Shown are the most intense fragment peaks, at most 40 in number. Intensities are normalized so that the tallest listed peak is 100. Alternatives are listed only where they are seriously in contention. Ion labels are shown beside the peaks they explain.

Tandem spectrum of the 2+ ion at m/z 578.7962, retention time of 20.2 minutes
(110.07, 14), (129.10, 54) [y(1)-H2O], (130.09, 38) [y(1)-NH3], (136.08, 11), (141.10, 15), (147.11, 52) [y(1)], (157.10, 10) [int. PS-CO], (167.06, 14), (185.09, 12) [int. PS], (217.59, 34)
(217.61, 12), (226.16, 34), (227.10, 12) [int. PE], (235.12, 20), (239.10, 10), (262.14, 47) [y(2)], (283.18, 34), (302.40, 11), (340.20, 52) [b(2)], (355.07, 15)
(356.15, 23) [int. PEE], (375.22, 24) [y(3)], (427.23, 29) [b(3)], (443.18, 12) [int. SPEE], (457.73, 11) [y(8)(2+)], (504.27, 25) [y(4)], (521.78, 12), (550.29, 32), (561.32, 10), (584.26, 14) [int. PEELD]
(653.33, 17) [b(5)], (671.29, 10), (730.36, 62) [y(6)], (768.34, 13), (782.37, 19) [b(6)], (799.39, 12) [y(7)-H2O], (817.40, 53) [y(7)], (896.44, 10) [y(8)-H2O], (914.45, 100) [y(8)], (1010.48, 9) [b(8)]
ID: K[GG]PSPEELDK [99%]
Modifications: a diglycine remnant of ubiquitin on K1; Intensity explained: 70%; Backbone bonds with an ion: 7 of 8; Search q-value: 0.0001; Organism: Homo sapiens; Residues the ladder does not order: P4-E5

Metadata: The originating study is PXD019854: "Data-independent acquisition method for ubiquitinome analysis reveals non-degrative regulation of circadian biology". Sample from Homo sapiens. Conditions of this sample: strain: U2OS; material: cells; treatment: MG132 (proteasome inhibitor); dose: 10 µM; time: 4 h; medium: DMEM with 10% fetal bovine serum; extract: diGly (K-ε-GG) antibody enrichment; fraction: pool P2. Protease: trypsin. The peptide ions were fragmented by HCD; the mass spectrometer was Q Exactive.